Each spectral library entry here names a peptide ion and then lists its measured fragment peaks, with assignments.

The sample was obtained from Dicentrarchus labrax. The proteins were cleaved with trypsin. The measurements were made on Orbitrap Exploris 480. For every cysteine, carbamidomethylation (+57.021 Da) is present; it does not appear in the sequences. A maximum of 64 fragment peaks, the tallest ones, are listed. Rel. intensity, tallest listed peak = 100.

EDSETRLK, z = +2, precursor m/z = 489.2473
120.081 / 2
129.102 / 28 y1-H2O
130.086 / 10 y1-NH3
133.043 / 1
147.113 / 45 y1
149.044 / 1
155.118 / 6
175.119 / 4
181.061 / 1
197.129 / 1
199.072 / 2
201.123 / 1
203.121 / 29
215.139 / 4
217.082 / 2 a2
217.137 / 1
227.066 / 2 b2-H2O
229.118 / 4
231.116 / 79
242.186 / 11 y2-H2O
243.134 / 1
245.077 / 1 b2
245.132 / 1
248.160 / 2
260.197 / 100 y2
299.178 / 2
344.200 / 10
367.214 / 3 y6++
367.668 / 1
375.195 / 1
389.243 / 1
391.237 / 23
400.985 / 5
418.995 / 6
424.724 / 1 y7++
471.233 / 2
479.729 / 6
479.794 / 1
480.237 / 9
517.345 / 4 y4
646.388 / 2 y5
700.291 / 1 b6-H2O
733.420 / 4 y6
734.334 / 3
735.317 / 1
801.459 / 1
848.451 / 2 y7
Conf.: 0.99